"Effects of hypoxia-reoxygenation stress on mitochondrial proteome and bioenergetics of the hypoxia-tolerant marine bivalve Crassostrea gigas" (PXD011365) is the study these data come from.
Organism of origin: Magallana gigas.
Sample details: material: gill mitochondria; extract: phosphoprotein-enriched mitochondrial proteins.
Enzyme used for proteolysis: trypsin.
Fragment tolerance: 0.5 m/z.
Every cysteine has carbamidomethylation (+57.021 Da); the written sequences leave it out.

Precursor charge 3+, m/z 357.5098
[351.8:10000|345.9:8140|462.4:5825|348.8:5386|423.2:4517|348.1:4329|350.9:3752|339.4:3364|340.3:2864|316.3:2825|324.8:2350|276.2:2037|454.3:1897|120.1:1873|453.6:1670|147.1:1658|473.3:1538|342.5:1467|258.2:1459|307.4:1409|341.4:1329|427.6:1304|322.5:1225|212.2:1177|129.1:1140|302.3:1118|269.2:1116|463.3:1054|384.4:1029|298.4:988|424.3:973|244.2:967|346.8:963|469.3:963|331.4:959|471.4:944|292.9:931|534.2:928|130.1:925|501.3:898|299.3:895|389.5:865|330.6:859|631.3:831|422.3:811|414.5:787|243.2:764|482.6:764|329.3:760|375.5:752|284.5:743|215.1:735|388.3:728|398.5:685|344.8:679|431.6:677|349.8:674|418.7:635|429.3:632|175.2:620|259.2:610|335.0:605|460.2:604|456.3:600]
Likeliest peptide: FKEENFEK 99%
Modifications: none
Formula: C49H71N11O16
Monoisotopic mass: 1069.5080 Da
Mass error: -0.4 ppm
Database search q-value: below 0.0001
Neutral mass: 1069.508 Da
Labelled peaks: 120.1 (imm. F); 129.1 (y1-H2O); 147.1 (y1); 258.2 (b2-H2O or y2-H2O); 269.2 (y4²⁺); 276.2 (y2 or b2); 324.8 (b5²⁺ or y5-H2O²⁺); 351.8 (parent-H2O³⁺); 388.3 (b3-NH3); 423.2 (y3); 424.3 (y3 M+1); 462.4 (y7²⁺); 534.2 (b4)